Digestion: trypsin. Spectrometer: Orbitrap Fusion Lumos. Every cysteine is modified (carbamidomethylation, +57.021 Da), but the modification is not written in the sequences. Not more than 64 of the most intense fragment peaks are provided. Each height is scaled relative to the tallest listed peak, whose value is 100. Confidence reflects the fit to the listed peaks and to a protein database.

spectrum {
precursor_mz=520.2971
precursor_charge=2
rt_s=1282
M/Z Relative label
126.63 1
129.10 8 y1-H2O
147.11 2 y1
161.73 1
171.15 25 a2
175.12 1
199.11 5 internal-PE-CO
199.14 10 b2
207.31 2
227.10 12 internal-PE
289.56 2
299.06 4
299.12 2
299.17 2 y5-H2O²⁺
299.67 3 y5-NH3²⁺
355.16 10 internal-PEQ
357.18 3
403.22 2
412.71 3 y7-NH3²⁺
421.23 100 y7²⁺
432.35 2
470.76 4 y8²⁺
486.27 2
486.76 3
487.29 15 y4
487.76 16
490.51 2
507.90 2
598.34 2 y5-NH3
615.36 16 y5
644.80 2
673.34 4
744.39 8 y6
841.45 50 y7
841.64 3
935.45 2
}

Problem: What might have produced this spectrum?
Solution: VVPEQPSRK
Estimated confidence: 0.99

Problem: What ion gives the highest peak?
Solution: Peak at m/z 421.23, assigned y7²⁺: the last 7 residues (PEQPSRK), charge 2+.

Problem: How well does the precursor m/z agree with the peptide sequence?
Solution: Theoretical m/z 520.2984; mass error -2.4 ppm.